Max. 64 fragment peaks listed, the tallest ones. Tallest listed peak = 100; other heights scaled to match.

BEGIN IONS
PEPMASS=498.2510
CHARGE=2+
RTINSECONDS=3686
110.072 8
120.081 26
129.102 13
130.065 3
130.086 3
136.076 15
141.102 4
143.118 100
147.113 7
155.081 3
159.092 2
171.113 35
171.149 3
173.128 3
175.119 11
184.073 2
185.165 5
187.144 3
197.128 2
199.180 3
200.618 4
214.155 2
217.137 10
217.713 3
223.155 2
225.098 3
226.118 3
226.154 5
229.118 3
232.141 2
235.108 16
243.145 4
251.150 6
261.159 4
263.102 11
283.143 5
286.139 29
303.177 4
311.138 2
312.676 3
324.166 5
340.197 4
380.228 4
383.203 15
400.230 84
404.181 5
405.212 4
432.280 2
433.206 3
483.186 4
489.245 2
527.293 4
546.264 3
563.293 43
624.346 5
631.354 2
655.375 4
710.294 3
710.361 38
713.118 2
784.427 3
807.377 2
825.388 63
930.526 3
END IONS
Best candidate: GIDFYPAGR, probability 0.99
Modifications: none; Formula: C46H66N12O13; Precursor mass error: +0.2 ppm; Intensity explained: 77%; Bond coverage: 7 of 8; Protein match: Homoaconitase, mitochondrial (A0A0F7SF17); Species: Phaffia rhodozyma; Measured neutral mass: 994.487 Da; Order not shown by the fragments: G1-I2
Peak annotations:
120.081 immonium F
136.076 immonium Y
143.118 a2
171.113 b2
175.119 y1
200.618 y4^2
226.118 int PAG
229.118 int ID
232.141 y2
235.108 int DF-28
263.102 int DF
283.143 int FY-28
286.139 b3
303.177 y3
311.138 int FY
383.203 y4-17
400.230 y4
405.212 a4
433.206 b4
489.245 parent-18^2
546.264 y5-17
563.293 y5
710.361 y6
807.377 y7-18
825.388 y7

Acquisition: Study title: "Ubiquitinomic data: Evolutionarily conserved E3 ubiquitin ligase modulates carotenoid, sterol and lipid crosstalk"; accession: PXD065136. In terms of species, the sample is from Phaffia rhodozyma. The sample: strain: CBS 6938; genotype: wild type; material: cells; time: 12 h culture; extract: K-ε-GG ubiquitin remnant peptide enrichment. Proteolysis was carried out with trypsin. Instrument: Q Exactive HF-X, HCD.